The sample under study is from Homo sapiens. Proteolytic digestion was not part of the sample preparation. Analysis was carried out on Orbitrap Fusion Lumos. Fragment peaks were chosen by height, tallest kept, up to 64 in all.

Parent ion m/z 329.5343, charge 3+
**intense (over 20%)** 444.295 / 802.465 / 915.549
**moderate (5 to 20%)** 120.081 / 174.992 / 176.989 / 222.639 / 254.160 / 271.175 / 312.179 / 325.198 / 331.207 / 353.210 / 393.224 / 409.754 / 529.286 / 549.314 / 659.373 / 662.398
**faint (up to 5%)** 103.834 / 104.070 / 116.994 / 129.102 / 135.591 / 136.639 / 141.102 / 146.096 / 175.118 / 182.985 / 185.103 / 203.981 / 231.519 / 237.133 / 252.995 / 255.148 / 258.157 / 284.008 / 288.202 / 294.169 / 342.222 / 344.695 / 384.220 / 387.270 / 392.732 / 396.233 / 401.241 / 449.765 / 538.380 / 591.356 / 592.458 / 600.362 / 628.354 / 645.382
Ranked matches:
1) APRAFGVRL: 0.99
Modifications: none
Chemical formula: C45H75N15O10
Calculated mass: 985.5821 Da
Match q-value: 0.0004
Species: Homo sapiens
Neutral mass: 985.581 Da
Stretches of unproven order: R8-L9
Fragment assignments: imm F at 120.081, a2 at 141.102, PR internal at 254.160, y2-NH3 at 271.175, y2 at 288.202, b3 at 325.198, y3 at 387.270, b4 at 396.233, y7-NH3 2+ at 401.241, y7 2+ at 409.754, y4 at 444.295, y8-NH3 2+ at 449.765, PRAFG internal at 529.286, y5 at 591.356, PRAFGV internal at 628.354, y6 at 662.398, y8 at 915.549